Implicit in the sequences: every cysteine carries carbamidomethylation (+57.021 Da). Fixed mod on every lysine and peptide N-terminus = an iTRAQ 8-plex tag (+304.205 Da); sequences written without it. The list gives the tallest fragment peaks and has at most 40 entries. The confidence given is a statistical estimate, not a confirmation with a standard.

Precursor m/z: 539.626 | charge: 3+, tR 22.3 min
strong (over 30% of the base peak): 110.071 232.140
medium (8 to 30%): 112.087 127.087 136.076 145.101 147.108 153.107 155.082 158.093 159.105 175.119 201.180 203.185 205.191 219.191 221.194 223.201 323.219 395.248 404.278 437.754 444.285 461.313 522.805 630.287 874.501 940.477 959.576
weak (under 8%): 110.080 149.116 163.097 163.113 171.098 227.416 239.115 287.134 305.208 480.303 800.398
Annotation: 112.087 immonium R-NH3 | 158.093 y1-NH3 | 175.119 y1 | 232.140 y2 | 287.134 y5++ | 437.754 b6++ | 461.313 b1 | 522.805 b8++ | 630.287 y6 | 800.398 y8 | 874.501 b6
Likeliest peptide: RPSATGLGPEDGR
Assignment confidence: 0.99
Modifications: only the fixed ones
Share of listed intensity explained: 29%
Bond coverage: 7 of 12
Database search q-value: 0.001
Source protein: PDZ and LIM domain protein 4 (PDLIM4, A0A452E8Y9)
Protein's organism: Capra hircus
Measured neutral mass: 1615.856 Da
Order taken from the database: P2-T5, P9-D11

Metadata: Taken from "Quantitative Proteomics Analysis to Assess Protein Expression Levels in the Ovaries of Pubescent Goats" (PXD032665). The sample under study is from Capra hircus. Protease used: trypsin. The measurements were made on Q Exactive HF.